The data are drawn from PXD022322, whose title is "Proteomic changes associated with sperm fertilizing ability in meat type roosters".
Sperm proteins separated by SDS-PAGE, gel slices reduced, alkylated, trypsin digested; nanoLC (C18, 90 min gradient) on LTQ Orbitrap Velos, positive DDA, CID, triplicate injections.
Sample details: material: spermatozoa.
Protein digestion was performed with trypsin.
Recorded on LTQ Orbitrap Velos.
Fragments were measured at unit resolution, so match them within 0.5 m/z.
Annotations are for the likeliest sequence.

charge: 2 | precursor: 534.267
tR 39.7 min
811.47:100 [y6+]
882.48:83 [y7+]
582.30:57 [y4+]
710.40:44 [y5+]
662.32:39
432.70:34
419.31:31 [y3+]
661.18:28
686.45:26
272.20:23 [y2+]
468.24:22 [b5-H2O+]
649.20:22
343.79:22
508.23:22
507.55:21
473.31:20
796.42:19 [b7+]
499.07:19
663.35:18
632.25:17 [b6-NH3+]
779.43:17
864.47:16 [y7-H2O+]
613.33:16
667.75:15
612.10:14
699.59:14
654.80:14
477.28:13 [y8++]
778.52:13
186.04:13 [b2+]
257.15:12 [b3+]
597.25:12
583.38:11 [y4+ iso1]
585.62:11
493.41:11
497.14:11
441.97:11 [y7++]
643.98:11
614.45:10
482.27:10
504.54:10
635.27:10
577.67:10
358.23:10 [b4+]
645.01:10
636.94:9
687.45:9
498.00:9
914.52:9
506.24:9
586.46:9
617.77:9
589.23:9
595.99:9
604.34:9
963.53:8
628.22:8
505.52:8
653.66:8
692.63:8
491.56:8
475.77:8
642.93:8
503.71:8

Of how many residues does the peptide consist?
Residues: 9.

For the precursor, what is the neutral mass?
It comes to 1066.519 Da, via (m/z − 1.00728) × 2.

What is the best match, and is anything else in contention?
- NAATQYFPR, probability 0.99